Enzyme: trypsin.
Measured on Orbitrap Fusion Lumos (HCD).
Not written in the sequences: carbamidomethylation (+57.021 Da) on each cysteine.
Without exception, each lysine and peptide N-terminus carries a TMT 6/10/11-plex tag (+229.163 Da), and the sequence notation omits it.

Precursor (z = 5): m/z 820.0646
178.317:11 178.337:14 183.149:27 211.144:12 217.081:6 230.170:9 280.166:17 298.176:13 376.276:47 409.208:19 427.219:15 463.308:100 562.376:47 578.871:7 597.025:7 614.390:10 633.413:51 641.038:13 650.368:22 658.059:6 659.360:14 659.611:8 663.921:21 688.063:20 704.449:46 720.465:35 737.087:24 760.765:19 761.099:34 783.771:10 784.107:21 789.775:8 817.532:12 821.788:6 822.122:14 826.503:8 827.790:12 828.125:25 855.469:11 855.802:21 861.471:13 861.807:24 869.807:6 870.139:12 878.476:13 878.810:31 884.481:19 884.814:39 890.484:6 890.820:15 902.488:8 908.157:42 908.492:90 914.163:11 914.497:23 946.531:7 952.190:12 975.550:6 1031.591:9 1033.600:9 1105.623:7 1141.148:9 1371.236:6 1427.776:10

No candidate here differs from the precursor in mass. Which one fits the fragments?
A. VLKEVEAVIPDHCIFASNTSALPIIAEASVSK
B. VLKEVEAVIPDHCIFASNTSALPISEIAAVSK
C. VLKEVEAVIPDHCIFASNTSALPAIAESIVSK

Chosen: B (VLKEVEAVIPDHCIFASNTSALPISEIAAVSK).

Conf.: secure, 99%
Ion assignments:
mz,ion
183.149,int. IP-28
211.144,int. IP
217.081,int. SE
230.170,cleaved tag
280.166,int. PIS-18
298.176,int. PIS
376.276,y1
427.219,int. PISE
463.308,y2
562.376,y3
578.871,b6^2
597.025,b12^3
614.390,b7^2
633.413,y4
650.368,b13^3
663.921,b8^2
688.063,b14^3
704.449,y5
720.465,b9^2
737.087,b15^3
760.765,b16^3
761.099,b16^3 isotope
789.775,b17^3
817.532,y6
826.503,b11^2
827.790,b18^3
828.125,b18^3 isotope
861.471,b19^3
861.807,b19^3 isotope
890.484,b20^3
890.820,b20^3 isotope
914.163,b21^3
914.497,b21^3 isotope
1031.591,b14^2
1033.600,y8